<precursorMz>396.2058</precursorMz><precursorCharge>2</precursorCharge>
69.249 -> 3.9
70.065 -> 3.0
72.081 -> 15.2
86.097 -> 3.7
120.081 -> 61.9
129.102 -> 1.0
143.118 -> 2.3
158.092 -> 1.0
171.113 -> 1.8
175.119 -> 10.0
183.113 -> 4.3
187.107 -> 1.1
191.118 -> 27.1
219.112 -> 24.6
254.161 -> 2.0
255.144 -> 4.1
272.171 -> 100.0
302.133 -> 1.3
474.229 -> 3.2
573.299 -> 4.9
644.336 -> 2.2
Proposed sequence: FAPNQSK (90%)
PTMs: none; Precursor mass error: -0.4 ppm; Bond coverage: 2 of 6; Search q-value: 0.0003; Protein match: Band 4.1-like protein 3b (epb41l3b, Q6NSM6); Protein positions: 211-217; Taxon: Danio rerio; Order not fixed by the main ion series: P3-K7
Annotation: imm(F) at 120.08, a2 at 191.12, b2 at 219.11, y5 at 573.30, imm(P) at 70.07, y6 at 644.34, y1-H2O at 129.10

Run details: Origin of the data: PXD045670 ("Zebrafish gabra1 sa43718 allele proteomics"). The origin of the sample is Danio rerio. Recorded for this sample: material: whole brain homogenate. Digest: trypsin. Spectra from Q Exactive.